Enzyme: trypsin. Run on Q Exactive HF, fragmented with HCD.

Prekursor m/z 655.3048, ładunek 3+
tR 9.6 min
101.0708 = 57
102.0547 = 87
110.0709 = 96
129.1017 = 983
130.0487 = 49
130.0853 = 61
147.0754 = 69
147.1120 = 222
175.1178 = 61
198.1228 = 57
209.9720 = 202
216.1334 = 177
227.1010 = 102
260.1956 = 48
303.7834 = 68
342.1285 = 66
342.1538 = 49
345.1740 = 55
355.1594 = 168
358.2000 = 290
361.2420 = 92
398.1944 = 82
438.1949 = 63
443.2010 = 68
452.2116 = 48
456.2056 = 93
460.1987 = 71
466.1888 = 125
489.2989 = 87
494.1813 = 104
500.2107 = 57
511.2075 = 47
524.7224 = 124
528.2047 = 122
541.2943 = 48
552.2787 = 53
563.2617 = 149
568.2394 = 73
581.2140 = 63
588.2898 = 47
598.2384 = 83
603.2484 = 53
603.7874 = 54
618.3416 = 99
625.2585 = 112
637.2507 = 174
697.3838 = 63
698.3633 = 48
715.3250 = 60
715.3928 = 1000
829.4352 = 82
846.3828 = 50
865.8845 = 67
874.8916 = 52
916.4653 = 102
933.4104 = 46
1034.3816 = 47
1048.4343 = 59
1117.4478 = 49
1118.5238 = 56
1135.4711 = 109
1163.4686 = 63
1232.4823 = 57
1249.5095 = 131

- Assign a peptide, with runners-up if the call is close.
  SEEDKKESN[Deamidated]SNPEQTIK
Reliability: 0.99

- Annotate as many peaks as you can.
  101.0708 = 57 imm(Q)
102.0547 = 87 imm(E)
110.0709 = 96 unknown
129.1017 = 983 y1-H2O
130.0487 = 49 unknown
130.0853 = 61 y1-NH3
147.0754 = 69 unknown
147.1120 = 222 y1
175.1178 = 61 unknown
198.1228 = 57 unknown
209.9720 = 202 unknown
216.1334 = 177 unknown
227.1010 = 102 PE internal
260.1956 = 48 y2
303.7834 = 68 unknown
342.1285 = 66 unknown
342.1538 = 49 unknown
345.1740 = 55 KES internal
355.1594 = 168 PEQ internal
358.2000 = 290 y6++
361.2420 = 92 y3
398.1944 = 82 unknown
438.1949 = 63 unknown
443.2010 = 68 unknown
452.2116 = 48 unknown
456.2056 = 93 PEQT internal
460.1987 = 71 KESN[Deamidated] internal
466.1888 = 125 unknown
489.2989 = 87 y4
494.1813 = 104 unknown
500.2107 = 57 unknown
511.2075 = 47 unknown
524.7224 = 124 b9++
528.2047 = 122 unknown
541.2943 = 48 unknown
552.2787 = 53 unknown
563.2617 = 149 unknown
568.2394 = 73 b10++
581.2140 = 63 unknown
588.2898 = 47 unknown
598.2384 = 83 unknown
603.2484 = 53 unknown
603.7874 = 54 unknown
618.3416 = 99 y5
625.2585 = 112 b11++
637.2507 = 174 unknown
697.3838 = 63 y6-H2O
698.3633 = 48 y6-NH3
715.3250 = 60 unknown
715.3928 = 1000 y6
829.4352 = 82 y7
846.3828 = 50 b7
865.8845 = 67 unknown
874.8916 = 52 unknown
916.4653 = 102 y8
933.4104 = 46 b8
1034.3816 = 47 unknown
1048.4343 = 59 b9
1117.4478 = 49 b10-H2O
1118.5238 = 56 y10
1135.4711 = 109 b10
1163.4686 = 63 unknown
1232.4823 = 57 b11-NH3
1249.5095 = 131 b11

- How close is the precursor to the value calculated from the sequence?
  Theoretical m/z 655.3079; mass error -4.7 ppm.

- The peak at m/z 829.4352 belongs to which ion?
  The peak at m/z 829.4352 is the ion y7, which here means the last 7 residues (NPEQTIK), charge 1+.

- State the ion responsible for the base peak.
  The ion y6 gives the peak at m/z 715.3928; it corresponds to the last 6 residues (PEQTIK), charge 1+.

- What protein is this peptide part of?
  Synaptic functional regulator FMR1-like (LOC116294083, A0A6P8HXS9, Actinia tenebrosa), residues 660 to 676.